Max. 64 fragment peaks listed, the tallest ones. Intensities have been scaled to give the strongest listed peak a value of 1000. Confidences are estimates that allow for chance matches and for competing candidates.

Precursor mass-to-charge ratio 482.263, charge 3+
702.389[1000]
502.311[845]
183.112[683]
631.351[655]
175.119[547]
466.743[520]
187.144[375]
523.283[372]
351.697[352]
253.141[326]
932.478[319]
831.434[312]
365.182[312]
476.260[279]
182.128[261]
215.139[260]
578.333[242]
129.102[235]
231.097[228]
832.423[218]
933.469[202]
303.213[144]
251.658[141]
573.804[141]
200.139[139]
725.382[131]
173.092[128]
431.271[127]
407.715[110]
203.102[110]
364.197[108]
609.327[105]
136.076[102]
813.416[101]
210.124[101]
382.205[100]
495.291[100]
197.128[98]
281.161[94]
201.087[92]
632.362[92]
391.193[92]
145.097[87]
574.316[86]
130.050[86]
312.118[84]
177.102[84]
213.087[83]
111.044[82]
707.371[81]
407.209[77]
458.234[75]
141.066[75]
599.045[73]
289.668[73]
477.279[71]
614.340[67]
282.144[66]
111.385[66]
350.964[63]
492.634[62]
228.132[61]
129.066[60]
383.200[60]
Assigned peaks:
ion	m/z
int AT-CO	145.097
int AT	173.092
y1+	175.119
int TL-CO	187.144
int TL-H2O	197.128
a2+	200.139
int EA	201.087
int TE-CO	203.102
b2-H2O+	210.124
int TE-H2O	213.087
int TL	215.139
b2+	228.132
int TE	231.097
y4++	251.658
b3-H2O+	281.161
b3-NH3+	282.144
y2+	303.213
y6++	351.697
b4-H2O+	382.205
y7-H2O++	407.209
y3+	431.271
y8-NH3++	458.234
y8++	466.743
precursor-H2O+++	476.260
b5-H2O+	495.291
y4+	502.311
y9++	523.283
y10++	573.804
y11++	609.327
y5+	631.351
y6+	702.389
b7-H2O+	725.382
y7-H2O+	813.416
y7+	831.434
y8+	932.478
Proposed sequence: QVATLTEAEAQKR
Probability: 99%
Modified residues: none
Calculated monoisotopic mass: 1443.7682 Da
Explained intensity: 67%
Organism: Homo sapiens
Stretches of unproven order: Q1-V2

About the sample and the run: The sample material stems from Homo sapiens. The data were collected using HCD fragmentation.